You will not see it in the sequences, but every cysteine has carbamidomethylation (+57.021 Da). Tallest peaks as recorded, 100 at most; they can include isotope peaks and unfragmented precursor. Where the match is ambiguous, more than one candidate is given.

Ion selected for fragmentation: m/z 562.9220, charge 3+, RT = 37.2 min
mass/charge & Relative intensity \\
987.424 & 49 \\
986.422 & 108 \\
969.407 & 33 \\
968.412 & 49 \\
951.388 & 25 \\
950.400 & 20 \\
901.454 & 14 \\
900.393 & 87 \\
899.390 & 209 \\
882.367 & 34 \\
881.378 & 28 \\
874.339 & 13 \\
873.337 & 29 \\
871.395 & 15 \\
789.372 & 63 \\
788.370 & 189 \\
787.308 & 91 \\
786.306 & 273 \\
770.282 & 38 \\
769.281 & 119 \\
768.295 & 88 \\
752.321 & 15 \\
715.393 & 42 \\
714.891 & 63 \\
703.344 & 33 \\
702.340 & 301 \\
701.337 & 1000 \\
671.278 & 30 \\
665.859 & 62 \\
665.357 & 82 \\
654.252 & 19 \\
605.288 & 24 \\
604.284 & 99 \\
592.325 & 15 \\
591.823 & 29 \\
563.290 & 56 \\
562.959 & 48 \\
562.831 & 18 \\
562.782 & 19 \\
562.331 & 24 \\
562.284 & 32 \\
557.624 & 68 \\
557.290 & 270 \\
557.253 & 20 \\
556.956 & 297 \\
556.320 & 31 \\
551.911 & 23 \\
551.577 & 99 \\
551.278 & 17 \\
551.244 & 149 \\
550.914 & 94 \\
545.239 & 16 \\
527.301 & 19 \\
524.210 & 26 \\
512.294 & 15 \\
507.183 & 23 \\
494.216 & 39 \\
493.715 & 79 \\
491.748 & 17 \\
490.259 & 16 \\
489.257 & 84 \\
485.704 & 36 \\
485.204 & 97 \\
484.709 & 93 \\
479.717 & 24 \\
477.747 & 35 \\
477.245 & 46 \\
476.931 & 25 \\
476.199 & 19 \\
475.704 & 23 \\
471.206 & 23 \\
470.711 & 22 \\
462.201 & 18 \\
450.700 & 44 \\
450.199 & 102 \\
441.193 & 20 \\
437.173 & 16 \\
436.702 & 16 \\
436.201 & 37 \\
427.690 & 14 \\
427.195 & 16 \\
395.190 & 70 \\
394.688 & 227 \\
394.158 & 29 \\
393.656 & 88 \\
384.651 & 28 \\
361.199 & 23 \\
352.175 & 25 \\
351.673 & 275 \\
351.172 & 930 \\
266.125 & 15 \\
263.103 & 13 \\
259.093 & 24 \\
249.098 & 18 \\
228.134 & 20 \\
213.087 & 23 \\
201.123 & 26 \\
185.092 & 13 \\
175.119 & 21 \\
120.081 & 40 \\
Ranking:
* QHEEFDLSPDQWR	99%
Monoisotopic mass: 1685.7434 Da | Precursor mass error: +0.5 ppm | Neutral mass: 1685.744 Da | Stretches of unproven order: Q1-H2
Fragment annotation: 120.081 (F immonium), 175.119 (y1+), 185.092 (internal-SP), 201.123 (internal-LS), 213.087 (internal-PD), 249.098 (b2-NH3+), 259.093 (internal-EE), 263.103 (internal-FD), 266.125 (b2+), 351.172 (y5++), 351.673 (y5++ 13C), 352.175 (y5++ 13C2), 361.199 (y2+), 384.651 (b6-H2O++), 393.656 (b6++), 394.158 (b6++ 13C), 394.688 (y6++), 395.190 (y6++ 13C), 441.193 (b7-H2O++), 450.199 (b7++), 450.700 (b7++ 13C), 484.709 (b8-H2O++), 485.204 (b8-NH3++), 485.704 (b8-NH3++ 13C), 489.257 (y3+), 490.259 (y3+ 13C), 493.715 (b8++), 494.216 (b8++ 13C), 507.183 (b4-NH3+), 524.210 (b4+), 604.284 (y4+), 605.288 (y4+ 13C), 654.252 (b5-NH3+), 671.278 (b5+), 701.337 (y5+), 702.340 (y5+ 13C), 703.344 (y5+ 13C2), 768.295 (b6-H2O+), 769.281 (b6-NH3+), 770.282 (b6-NH3+ 13C), 786.306 (b6+), 787.308 (b6+ 13C), 788.370 (y6+), 789.372 (y6+ 13C), 871.395 (a7+), 881.378 (b7-H2O+), 882.367 (b7-NH3+), 899.390 (b7+), 900.393 (b7+ 13C), 901.454 (y7+), 968.412 (b8-H2O+), 986.422 (b8+), 987.424 (b8+ 13C)

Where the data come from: Sample conditions: run type: standard. Precursors were fragmented using HCD. Sample: chemically synthesised peptides.